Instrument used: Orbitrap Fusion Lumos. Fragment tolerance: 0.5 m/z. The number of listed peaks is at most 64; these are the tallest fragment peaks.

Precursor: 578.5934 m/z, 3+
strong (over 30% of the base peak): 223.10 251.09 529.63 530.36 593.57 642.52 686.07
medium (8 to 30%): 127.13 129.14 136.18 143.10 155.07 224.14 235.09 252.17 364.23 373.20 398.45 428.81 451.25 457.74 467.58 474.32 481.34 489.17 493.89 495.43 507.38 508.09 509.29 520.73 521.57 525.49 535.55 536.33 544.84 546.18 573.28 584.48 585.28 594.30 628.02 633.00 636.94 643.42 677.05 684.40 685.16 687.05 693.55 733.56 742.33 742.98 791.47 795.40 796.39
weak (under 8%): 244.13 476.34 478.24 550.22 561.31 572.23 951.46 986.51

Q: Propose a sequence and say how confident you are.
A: SYISPHSS(ph)PSHTPTR
P(correct): 0.85
Runners-up: SYISPHS(ph)SPSHTPTR, 0.10
The doubt is over which residue is modified.

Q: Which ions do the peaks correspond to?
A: 136.18 is imm. Y, 223.10 is a2, 251.09 is b2, 364.23 is b3, 373.20 is y3, 398.45 is y7++, 428.81 is y11+++, 451.25 is b4, 457.74 is y12+++, 474.32 is y4, 476.34 is y9-H3PO4++, 495.43 is y13+++, 525.49 is y9++, 530.36 is b5-H2O, 544.84 is y10-H3PO4++, 546.18 is precursor-H3PO4+++, 593.57 is y10++ or y11-H3PO4++, 636.94 is y12-H3PO4++, 642.52 is y11++, 686.07 is y12++, 693.55 is y13-H3PO4++, 742.33 is y13++, 795.40 is y7, 796.39 is y7 iso1, 951.46 is y9-H3PO4

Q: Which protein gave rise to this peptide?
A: Autophagy-related protein 2 homolog B (ATG2B, Q96BY7), residues 1576 to 1590.

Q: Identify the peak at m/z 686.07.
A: m/z 686.07 is due to y12++, that is, the last 12 residues (SPHSSPSHTPTR), charge 2+.